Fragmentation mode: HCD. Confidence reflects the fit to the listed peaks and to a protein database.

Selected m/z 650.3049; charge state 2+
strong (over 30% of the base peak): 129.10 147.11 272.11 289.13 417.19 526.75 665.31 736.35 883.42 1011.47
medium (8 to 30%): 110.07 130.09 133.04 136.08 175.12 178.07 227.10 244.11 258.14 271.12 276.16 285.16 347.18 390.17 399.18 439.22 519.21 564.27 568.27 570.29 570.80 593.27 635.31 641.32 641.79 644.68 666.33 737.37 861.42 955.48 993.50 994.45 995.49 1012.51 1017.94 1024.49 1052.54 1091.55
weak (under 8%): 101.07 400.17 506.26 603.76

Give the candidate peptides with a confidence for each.
C(cam)KQFAPEYEK 0.99

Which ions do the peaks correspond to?
101.07  Imm-Q
129.10  y1-18
130.09  y1-17
133.04  a1
136.08  Imm-Y
147.11  y1
227.10  int PE
258.14  y2-18
271.12  b2-18
272.11  b2-17
276.16  y2
289.13  b2
399.18  b3-18
417.19  b3
439.22  y3
570.29  y9^2+
641.79  p-17^2+
665.31  y5
736.35  y6
883.42  y7
994.45  y8-17
1011.47  y8

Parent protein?
Protein disulfide-isomerase A4 (PDIA4, P13667), residues 94 to 103.

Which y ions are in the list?
y1, y2, y3, y5, y6, y7, y8 and y9.

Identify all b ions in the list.
b2 and b3.

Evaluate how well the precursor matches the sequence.
Theoretical m/z 650.3055; mass error -1.0 ppm.